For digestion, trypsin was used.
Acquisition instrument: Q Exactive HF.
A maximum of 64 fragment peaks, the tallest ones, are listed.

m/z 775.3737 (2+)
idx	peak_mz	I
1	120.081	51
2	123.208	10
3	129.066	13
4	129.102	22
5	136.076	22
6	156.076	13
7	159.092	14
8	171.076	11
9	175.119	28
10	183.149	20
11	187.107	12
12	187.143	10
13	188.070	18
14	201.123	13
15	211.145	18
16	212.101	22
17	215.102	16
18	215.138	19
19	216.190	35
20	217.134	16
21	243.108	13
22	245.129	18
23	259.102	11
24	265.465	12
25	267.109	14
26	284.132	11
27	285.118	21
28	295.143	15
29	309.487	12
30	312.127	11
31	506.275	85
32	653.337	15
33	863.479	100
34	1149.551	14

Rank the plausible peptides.
AGNSAGNDPLFPFSR
Estimated confidence: 0.99

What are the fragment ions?
120.081 is immonium F | 129.066 is b2 | 175.119 is y1 | 183.149 is internal PL-28 | 211.145 is internal PL | 243.108 is b3 | 245.129 is y2-17 | 259.102 is internal GNS | 312.127 is b4-18 | 506.275 is y4 | 653.337 is y5 | 863.479 is y7 | 1149.551 is y10